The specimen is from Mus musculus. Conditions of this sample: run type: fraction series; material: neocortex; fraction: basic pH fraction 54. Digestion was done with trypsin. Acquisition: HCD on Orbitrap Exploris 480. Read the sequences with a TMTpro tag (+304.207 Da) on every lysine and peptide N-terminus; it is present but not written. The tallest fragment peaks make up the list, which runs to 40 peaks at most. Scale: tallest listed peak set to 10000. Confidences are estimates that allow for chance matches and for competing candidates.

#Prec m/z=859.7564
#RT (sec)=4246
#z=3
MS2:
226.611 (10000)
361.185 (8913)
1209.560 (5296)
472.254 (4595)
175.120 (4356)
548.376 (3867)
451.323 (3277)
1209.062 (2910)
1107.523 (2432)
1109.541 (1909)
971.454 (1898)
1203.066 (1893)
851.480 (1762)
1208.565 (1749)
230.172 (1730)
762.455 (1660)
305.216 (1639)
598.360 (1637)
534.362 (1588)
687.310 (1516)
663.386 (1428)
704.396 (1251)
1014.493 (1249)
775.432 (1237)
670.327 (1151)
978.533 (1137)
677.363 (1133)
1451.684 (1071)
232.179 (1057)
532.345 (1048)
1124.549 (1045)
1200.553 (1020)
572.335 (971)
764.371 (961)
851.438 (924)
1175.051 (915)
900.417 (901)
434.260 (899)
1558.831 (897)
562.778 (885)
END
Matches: {"GGLMVSEMESQPPSRGPGDGER": "90%"}
Chemical formula: C99[13C]7H174N30[15N]2O38S2
Mass error: +7.4 ppm
Share of listed intensity explained: 33%
Cleavages seen: 9 of 21
Neutral mass: 2576.247 Da
Marked peaks: 175.120 -> y1; 361.185 -> y3; 687.310 -> y7; 1124.549 -> y11; 562.778 -> y11 2+; 670.327 -> y13 2+; 532.345 -> b3; 663.386 -> b4; 762.455 -> b5; 978.533 -> b7; 1107.523 -> y11-NH3; 1014.493 -> b17-NH3 2+; 305.216 -> cleaved tag